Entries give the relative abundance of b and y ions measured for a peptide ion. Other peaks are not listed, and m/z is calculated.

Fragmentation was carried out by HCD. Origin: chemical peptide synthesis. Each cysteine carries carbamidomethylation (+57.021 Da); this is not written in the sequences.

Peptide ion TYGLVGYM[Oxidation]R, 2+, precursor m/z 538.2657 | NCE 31
* {175.119, 4194} y1
* {265.118, 5234} b2
* {321.157, 1467} y5(2+)
* {322.140, 7153} b3
* {435.224, 820} b4
* {485.218, 797} y3
* {534.292, 344} b5
* {542.239, 5479} y4
* {641.308, 5254} y5
* {754.377, 1498} b7
* {754.392, 1498} y6
* {811.413, 10000} y7
* {974.476, 197} y8

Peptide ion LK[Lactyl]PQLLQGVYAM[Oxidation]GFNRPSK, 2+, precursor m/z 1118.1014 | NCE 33
* {147.113, 1687} y1
* {314.207, 9624} b2
* {331.198, 2147} y3
* {539.319, 3196} b4
* {601.342, 1920} y5
* {652.403, 3535} b5
* {765.487, 1768} b6
* {805.432, 5259} y7
* {952.467, 1725} y8
* {953.006, 3201} b16(2+)
* {961.501, 9243} y17(2+)
* {1023.504, 3364} y9
* {1186.567, 6680} y10
* {1285.636, 1676} y11
* {1342.657, 10000} y12
* {1470.716, 8647} y13
* {1583.800, 5103} y14
* {1696.884, 2471} y15
* {1921.995, 3191} y17

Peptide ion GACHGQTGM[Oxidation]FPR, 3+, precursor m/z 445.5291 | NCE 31
* {129.066, 3950} b2
* {136.589, 359} y2(2+)
* {175.119, 3513} y1
* {210.124, 243} y3(2+)
* {272.172, 5444} y2
* {283.641, 632} y4(2+)
* {312.152, 507} y5(2+)
* {356.645, 40} b7(2+)
* {362.676, 823} y6(2+)
* {385.156, 126} b8(2+)
* {419.240, 10000} y3
* {426.155, 179} b4
* {483.177, 310} b5
* {523.745, 275} y9(2+)
* {566.276, 1761} y4
* {580.734, 84} b11(2+)
* {623.297, 3142} y5
* {724.345, 585} y6
* {769.305, 128} b8
* {909.425, 520} y8

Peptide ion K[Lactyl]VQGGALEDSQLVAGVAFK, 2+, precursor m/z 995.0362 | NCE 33
* {147.113, 6577} y1
* {294.181, 5874} y2
* {300.192, 10000} b2
* {365.218, 8726} y3
* {428.250, 7964} b3
* {464.287, 2076} y4
* {521.308, 8359} y5
* {542.293, 1724} b5
* {592.345, 9722} y6
* {613.330, 3337} b6
* {691.414, 5586} y7
* {726.414, 1411} b7
* {804.498, 5005} y8
* {970.484, 1572} b9
* {1019.588, 4666} y10
* {1134.615, 6558} y11
* {1263.658, 6323} y12
* {1376.742, 4890} y13
* {1504.801, 1971} y15
* {1561.822, 7700} y16
* {1689.881, 2351} y17

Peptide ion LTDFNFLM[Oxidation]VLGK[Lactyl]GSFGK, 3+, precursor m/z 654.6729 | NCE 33
* {147.113, 757} y1
* {204.134, 1515} y2
* {215.139, 1230} b2
* {330.166, 477} b3
* {348.190, 328} y6(2+)
* {351.203, 1317} y3
* {433.243, 307} y8(2+)
* {438.235, 1284} y4
* {495.256, 3127} y5
* {591.277, 623} b5
* {695.372, 911} y6
* {734.381, 476} b12(2+)
* {738.346, 2235} b6
* {752.394, 10000} y7
* {851.430, 744} b7
* {865.478, 4243} y8
* {964.546, 2476} y9
* {998.465, 845} b8
* {1111.582, 847} y10
* {1224.666, 347} y11

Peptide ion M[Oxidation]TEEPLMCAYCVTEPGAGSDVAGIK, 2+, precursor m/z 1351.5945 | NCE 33
* {147.113, 854} y1
* {249.090, 929} b2
* {487.324, 1217} y5
* {717.312, 1069} b6
* {971.516, 10000} y11
* {1100.558, 996} y12
* {1201.606, 3279} y13
* {1300.674, 1603} y14

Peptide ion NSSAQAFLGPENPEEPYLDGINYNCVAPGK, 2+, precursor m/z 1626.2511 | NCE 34
* {147.113, 1190} y1
* {202.082, 1246} b2
* {204.134, 2061} y2
* {301.187, 10000} y3
* {372.224, 3562} y4
* {471.293, 931} y5
* {559.247, 1996} b6
* {631.323, 1608} y6
* {706.315, 983} b7
* {745.366, 1328} y7
* {819.400, 677} b8
* {908.429, 872} y8
* {1022.472, 1254} y9
* {1192.578, 1912} y11
* {1307.605, 912} y12
* {1420.689, 674} y13
* {1680.805, 762} y15

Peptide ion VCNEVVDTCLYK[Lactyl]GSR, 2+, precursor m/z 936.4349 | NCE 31
* {175.119, 5117} y1
* {262.151, 6821} y2
* {319.172, 8359} y3
* {519.289, 8862} y4
* {528.761, 10000} y8(2+)
* {602.260, 3923} b5
* {682.352, 4019} y5
* {701.329, 1338} b6
* {749.864, 199} y12(2+)
* {777.352, 2118} b12(2+)
* {795.436, 1725} y6
* {806.885, 352} y13(2+)
* {816.356, 928} b7
* {1077.434, 1312} b9
* {1171.541, 774} y9
* {1270.610, 1460} y10

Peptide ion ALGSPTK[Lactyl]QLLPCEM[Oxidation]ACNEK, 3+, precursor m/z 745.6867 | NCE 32
* {147.113, 3804} y1
* {185.128, 4731} b2
* {242.150, 1335} b3
* {275.618, 234} y4(2+)
* {276.155, 5454} y2
* {329.182, 4954} b4
* {364.203, 322} b7(2+)
* {390.198, 97} y3
* {426.235, 239} b5
* {428.232, 3352} b8(2+)
* {527.282, 5146} b6
* {550.229, 206} y4
* {621.266, 261} y5
* {727.398, 9033} b7
* {807.897, 118} b14(2+)
* {855.457, 10000} b8
* {905.413, 4126} y14(2+)
* {923.431, 92} b16(2+)
* {968.541, 5020} b9
* {1081.625, 1476} b10
* {1082.508, 1067} y18(2+)